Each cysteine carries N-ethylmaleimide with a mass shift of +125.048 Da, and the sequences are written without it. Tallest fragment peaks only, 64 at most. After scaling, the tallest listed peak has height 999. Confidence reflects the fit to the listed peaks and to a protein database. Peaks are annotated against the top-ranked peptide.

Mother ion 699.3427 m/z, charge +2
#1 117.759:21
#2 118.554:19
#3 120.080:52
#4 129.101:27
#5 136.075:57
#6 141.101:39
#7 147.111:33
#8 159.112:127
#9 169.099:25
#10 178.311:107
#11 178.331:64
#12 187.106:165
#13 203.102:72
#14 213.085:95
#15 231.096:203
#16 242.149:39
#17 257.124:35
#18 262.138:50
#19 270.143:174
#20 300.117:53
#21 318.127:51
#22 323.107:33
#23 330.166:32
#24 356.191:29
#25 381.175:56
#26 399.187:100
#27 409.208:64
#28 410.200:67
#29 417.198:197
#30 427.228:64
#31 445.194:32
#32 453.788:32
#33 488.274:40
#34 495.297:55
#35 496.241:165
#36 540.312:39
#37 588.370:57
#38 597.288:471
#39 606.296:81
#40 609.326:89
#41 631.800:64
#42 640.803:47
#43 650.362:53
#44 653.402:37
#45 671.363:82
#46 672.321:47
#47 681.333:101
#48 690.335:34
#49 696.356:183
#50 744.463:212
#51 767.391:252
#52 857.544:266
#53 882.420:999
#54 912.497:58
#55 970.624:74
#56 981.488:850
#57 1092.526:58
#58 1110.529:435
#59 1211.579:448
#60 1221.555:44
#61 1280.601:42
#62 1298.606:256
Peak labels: y1 147.111, y2 262.138, y3 409.208, y4 496.241, y5 609.326, y6 696.356, y7 767.391, y8 882.420, y9 981.488, y10 1110.529, y11 1211.579, y11²⁺ 606.296, y12 1298.606, b2 187.106, b4 417.198, y1-H2O 129.101, y10-H2O 1092.526, y11-H2O²⁺ 597.288, y12-H2O 1280.601, y12-H2O²⁺ 640.803, b2-H2O 169.099, b3-H2O 270.143, b4-H2O 399.187, a2 159.112, precursor-H2O²⁺ 690.335, int TE-CO 203.102, int TE-H2O 213.085, int TE 231.096, int STE-H2O 300.117, int STE 318.127, int TEV 330.166, int TEVD 445.194, imm. F 120.080
Candidates, best first: {"VSTEVDASLSFDK": "99%"}
Modified residues: none; Calculated monoisotopic mass: 1396.6722 Da; Explained intensity: 76%; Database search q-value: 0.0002; Observed mass: 1396.671 Da; Order not fixed by the main ion series: none

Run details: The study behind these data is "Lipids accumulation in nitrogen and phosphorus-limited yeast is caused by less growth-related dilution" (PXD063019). Organisms in this study: Yarrowia lipolytica and Rhodotorula toruloides. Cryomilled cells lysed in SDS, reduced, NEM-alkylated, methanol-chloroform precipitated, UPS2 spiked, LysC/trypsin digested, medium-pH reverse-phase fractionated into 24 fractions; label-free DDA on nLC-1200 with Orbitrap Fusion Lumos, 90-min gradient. Conditions of this sample: strain: IFO0880; material: cells; method: label-free data-dependent acquisition, Orbitrap Fusion Lumos. The enzyme used for digestion was trypsin. Tandem mass spectra were obtained by HCD.